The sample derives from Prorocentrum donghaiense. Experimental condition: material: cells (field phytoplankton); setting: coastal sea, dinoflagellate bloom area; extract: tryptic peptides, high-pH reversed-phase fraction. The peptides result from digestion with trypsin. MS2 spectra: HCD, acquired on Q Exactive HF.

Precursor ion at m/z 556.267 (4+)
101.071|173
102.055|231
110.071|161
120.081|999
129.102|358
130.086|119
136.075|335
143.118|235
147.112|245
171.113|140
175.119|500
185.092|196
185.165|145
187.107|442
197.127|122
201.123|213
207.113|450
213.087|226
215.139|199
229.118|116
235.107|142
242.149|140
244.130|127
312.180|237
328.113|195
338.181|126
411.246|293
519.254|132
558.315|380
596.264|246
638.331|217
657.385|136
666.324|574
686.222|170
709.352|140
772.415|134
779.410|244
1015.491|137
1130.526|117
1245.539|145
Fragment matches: 102.06: immonium E, 110.07: immonium H, 120.08: immonium F, 175.12: y1, 244.13: b2, 312.18: y2, 411.25: y3, 558.32: y4, 657.39: y5, 772.42: y6, 1015.49: y9, 1130.53: y10
Proposed sequence: DKGFGFITPEDGGEDVFVHR 0.90
Elemental formula: C100H144N26O32; Share of listed intensity explained: 36%